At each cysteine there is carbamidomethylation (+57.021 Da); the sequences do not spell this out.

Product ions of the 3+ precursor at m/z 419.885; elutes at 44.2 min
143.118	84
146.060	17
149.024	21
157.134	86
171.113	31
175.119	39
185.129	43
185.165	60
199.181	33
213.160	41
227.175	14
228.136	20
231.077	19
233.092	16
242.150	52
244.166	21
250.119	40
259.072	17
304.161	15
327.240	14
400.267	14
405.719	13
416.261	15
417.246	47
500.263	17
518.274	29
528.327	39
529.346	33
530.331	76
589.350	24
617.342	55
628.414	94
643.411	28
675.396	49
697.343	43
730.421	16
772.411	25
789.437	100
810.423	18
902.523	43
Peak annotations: y5 (697.343); y6 (810.423); y6^2 (405.719); a2 (250.119)
Top candidate: NYGLLSCFRK
How sure: about even, 60%
Observed mass: 1256.633 Da
Likely co-fragmented peptide: LAGIINFQRPK [z=3] - b2 (185.129); b3 (242.150); y2 (244.166); y3 (400.267); y4 (528.327); y5 (675.396); y6 (789.437); y7 (902.523)

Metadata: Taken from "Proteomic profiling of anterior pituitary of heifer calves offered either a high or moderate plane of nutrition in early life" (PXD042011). Taxonomy: Bos taurus. Sample conditions: material: anterior pituitary; time: 21 weeks of age. Digestion was done with trypsin. Fragmentation by HCD; spectra measured on Q Exactive HF.